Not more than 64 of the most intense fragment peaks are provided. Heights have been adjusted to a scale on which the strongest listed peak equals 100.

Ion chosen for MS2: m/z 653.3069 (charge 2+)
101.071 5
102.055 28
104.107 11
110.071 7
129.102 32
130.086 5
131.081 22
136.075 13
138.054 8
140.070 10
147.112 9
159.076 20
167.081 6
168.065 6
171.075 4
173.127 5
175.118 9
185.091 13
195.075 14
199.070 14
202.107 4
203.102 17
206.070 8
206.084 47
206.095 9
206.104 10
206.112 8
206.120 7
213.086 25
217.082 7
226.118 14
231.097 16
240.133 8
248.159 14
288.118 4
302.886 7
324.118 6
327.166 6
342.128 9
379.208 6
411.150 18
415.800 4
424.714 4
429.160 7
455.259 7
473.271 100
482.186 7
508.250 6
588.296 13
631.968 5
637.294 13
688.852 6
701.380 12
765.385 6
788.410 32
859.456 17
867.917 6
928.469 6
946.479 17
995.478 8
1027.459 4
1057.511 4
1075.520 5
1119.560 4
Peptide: ETESASLDPQTK
Conf.: very likely, 90%
Close rivals: -
Modifications: none | Formula: C53H88N14O24 | Matched intensity: 60% | Backbone bonds with an ion: 9 of 11 | Precursor neutral mass: 1304.599 Da | Order not fixed by the main ion series: E1-T2, P9-Q10
Ions assigned:
  147.112 y1
  248.159 y2
  473.271 y4
  588.296 y5
  701.380 y6
  788.410 y7
  859.456 y8
  946.479 y9
  1075.520 y10
  231.097 b2
  129.102 y1-H2O
  130.086 y1-NH3
  455.259 y4-H2O
  928.469 y9-H2O
  1057.511 y10-H2O
  213.086 b2-H2O
  342.128 b3-H2O
  429.160 b4-H2O
  102.055 a1
  203.102 a2
  131.081 SA-CO internal
  159.076 SA internal
  199.070 ES-H2O internal
  217.082 ES internal
  226.118 PQ internal
  288.118 ESA internal
  327.166 PQT internal
  101.071 imm Q

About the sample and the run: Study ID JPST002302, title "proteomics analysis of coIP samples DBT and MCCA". The sample comes from Mus musculus. Sample conditions: genotype: wild type; treatment: anti-MCCA antibody pull-down. Proteins were proteolysed with trypsin. Which instrument and fragmentation? Q Exactive and HCD.